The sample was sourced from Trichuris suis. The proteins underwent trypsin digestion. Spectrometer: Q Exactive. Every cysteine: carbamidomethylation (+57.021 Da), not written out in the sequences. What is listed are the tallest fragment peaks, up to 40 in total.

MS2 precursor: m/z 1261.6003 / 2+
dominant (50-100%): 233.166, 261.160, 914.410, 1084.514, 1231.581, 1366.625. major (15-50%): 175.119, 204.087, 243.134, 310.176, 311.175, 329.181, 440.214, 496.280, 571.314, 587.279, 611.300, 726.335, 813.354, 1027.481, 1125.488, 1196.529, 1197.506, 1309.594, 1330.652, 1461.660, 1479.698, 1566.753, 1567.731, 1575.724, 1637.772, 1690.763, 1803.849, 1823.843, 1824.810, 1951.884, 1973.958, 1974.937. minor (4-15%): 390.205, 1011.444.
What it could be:
1. FLFYGAGEASIGIANLTCMAMER | 99%
Mass error: +2.2 ppm | Intensity explained: 36% | Cleavages seen: 12 of 22 | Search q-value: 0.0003
Identified fragments: 175.119: y1+ | 233.166: a2+ | 261.160: b2+ | 329.181: int. NLT | 1011.444: y8+ | 1125.488: y9+ | 1196.529: y10+ | 1309.594: y11+ | 1366.625: y12+ | 1479.698: y13+ | 1566.753: y14+ | 1637.772: y15+ | 1823.843: y17+ | 1951.884: y19+
Likely also present: FLESAGLIDNMVFGITSDDSVYK/2 at m/z 1261.11, with 310.176: y2+ | 390.205: b3+ | 611.300: y5+ | 726.335: y6+ | 914.410: y8+ | 1084.514: y10+ | 1231.581: y11+ | 1330.652: y12+ | 1690.763: y15+ | 1803.849: y16+ | 1973.958: y18+